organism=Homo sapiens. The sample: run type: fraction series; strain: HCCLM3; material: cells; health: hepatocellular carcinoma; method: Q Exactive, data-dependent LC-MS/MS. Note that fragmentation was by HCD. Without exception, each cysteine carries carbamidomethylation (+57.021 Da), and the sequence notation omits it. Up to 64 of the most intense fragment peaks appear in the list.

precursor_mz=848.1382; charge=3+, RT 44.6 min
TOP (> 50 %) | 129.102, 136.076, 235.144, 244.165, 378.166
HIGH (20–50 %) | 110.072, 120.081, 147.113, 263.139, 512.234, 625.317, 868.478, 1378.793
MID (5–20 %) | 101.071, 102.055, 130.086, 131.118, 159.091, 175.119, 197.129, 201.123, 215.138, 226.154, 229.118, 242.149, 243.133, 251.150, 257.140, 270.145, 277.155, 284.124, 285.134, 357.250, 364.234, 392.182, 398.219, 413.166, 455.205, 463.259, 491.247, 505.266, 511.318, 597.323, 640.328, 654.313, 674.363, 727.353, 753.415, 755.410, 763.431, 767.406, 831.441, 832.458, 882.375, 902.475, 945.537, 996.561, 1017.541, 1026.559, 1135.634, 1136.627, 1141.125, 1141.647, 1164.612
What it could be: {"YVDLYLIHFPVSVKPGEEVIPK": "99%"}
Mods: none; Calculated mass: 2541.3883 Da; Mass error: +1.8 ppm; Bonds covered: 10 of 21; Precursor neutral mass: 2541.393 Da
Interpreted peaks: 147.113 y1; 244.165 y2; 357.250 y3; 868.478 y8; 1378.793 y13; 763.431 y14^2+; 263.139 b2; 378.166 b3; 491.247 b4; 654.313 b5; 1017.541 b8; 1164.612 b9; 129.102 y1-H2O; 130.086 y1-NH3; 226.154 y2-H2O; 753.415 y7-H2O; 1141.125 b20-H2O^2+; 235.144 a2; 463.259 a4; 197.129 int PV; 201.123 int DL-CO; 229.118 int DL; 251.150 int IH; 257.140 int HF-CO; 277.155 int LY; 284.124 int PGE; 285.134 int HF; 364.234 int LIH; 392.182 int DLY; 398.219 int IHF; 413.166 int PGEE; 505.266 int DLYL; 512.234 int PGEEV; 625.317 int PGEEVI; 102.055 immonium E; 110.072 immonium H; 120.081 immonium F; 136.076 immonium Y